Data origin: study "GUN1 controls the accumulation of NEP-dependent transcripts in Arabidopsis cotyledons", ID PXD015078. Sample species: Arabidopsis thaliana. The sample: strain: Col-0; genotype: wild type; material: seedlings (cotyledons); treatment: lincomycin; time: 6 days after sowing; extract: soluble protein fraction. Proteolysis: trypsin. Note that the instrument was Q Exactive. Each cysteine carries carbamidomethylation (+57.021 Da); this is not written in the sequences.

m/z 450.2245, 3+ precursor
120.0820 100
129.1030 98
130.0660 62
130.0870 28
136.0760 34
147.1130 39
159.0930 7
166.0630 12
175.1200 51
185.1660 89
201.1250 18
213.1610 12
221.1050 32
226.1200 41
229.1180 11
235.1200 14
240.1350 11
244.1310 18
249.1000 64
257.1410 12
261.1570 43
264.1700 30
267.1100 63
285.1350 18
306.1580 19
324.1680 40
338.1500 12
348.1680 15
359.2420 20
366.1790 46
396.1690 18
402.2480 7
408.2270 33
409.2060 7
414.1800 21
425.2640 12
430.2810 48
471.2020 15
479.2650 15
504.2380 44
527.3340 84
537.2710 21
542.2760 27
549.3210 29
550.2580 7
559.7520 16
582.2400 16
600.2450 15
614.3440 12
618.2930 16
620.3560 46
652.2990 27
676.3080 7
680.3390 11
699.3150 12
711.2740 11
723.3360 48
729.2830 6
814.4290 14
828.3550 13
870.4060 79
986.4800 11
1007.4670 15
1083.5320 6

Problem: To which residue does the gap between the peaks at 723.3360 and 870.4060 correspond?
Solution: Observed difference: 147.0700. Matching residue: phenylalanine (F). Residue mass: 147.0684.

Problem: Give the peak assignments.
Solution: F immonium (120.0820), y1-H2O (129.1030), y1-NH3 (130.0870), y1 (147.1130), a2 (185.1660), b2 (213.1610), b4 2+ (240.1350), y2-NH3 (244.1310), y2 (261.1570), int(VEH-H2O) (348.1680), int(VEH) (366.1790), int(EHF-H2O) (396.1690), y3 (408.2270), int(EHF) (414.1800), int(HFAD) (471.2020), b4 (479.2650), y8 2+ (504.2380), y4 (537.2710), y9-H2O 2+ (559.7520), y10 2+ (618.2930), y5 (652.2990), y6 (723.3360), y7 (870.4060), y8 (1007.4670)

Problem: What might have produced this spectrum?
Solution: LVEHFADEFNK 99%

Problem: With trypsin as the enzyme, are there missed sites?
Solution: It has none.

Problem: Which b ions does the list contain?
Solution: b2 and b4.

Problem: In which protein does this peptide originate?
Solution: Heat shock 70 kDa protein 17 (HSP70-17, F4JMJ1), residues 273 to 283; number of other genes with the same peptide: 3.